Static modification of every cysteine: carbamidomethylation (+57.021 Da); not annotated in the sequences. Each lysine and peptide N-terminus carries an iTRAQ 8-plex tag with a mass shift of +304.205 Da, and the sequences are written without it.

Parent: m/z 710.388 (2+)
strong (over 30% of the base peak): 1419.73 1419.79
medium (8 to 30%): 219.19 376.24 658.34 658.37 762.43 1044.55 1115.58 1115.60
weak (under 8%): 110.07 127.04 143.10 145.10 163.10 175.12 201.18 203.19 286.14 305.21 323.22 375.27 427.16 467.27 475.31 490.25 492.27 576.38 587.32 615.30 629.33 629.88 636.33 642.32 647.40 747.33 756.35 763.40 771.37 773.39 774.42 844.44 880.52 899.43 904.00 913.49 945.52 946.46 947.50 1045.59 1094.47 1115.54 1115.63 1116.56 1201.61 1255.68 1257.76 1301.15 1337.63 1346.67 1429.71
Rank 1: AVTADGQAVQR [high, 99%]
Modified residues: only the fixed ones; Chemical formula: C52[13C]7H102N19[15N]O20; Monoisotopic mass: 1418.7784 Da; Explained intensity: 44%; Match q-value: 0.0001; Stretches of unproven order: G6-Q7, A8-Q10
Ions assigned: y1 175.12 | y6 658.37 | y7 773.39 | y8 844.44 | y10 1044.55 | b1 376.24 | b2 475.31 | b3 576.38 | b4 647.40 | b5 762.43 | b7 947.50 | y7-NH3 756.35 | p 1419.79 | tag ion 305.21

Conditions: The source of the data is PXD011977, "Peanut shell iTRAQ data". Species: Arachis hypogaea. Proteins were digested with trypsin. The data come from TripleTOF 5600.